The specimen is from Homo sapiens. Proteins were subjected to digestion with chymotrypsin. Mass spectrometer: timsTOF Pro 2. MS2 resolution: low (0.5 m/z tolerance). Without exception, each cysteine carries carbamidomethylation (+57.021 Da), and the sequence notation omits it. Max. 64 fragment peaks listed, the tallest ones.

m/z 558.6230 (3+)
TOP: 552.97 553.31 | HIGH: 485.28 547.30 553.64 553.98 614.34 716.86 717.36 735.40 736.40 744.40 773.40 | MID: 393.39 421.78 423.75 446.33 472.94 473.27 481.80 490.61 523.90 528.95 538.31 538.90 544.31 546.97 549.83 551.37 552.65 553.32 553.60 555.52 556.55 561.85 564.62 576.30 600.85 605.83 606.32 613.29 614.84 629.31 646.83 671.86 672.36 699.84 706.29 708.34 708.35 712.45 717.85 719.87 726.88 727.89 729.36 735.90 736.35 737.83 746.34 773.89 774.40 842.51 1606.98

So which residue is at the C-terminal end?
Tryptophan, symbol W.

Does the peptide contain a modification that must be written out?
Negative.

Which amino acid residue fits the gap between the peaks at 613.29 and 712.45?
The two peaks differ by 99.16; this matches valine (V), residue mass 99.07.

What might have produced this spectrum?
KLQRSVEQEENKW (99%)

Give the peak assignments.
{"y7++": 481.80, "b8++": 485.28, "b9++": 549.83, "precursor-H2O+++": 552.97, "y4": 576.30, "b5": 613.29, "b10++": 614.34, "b6": 712.45, "y11++": 716.86, "b12++": 735.40, "y12++": 773.40}

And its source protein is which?
Kinectin (KTN1, Q86UP2), residues 1152 to 1164.

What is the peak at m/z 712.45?
That's b6 at m/z 712.45, in other words the first 6 residues (KLQRSV), charge 1+.

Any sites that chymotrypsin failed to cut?
The chain stayed uncut after L2, which makes 1.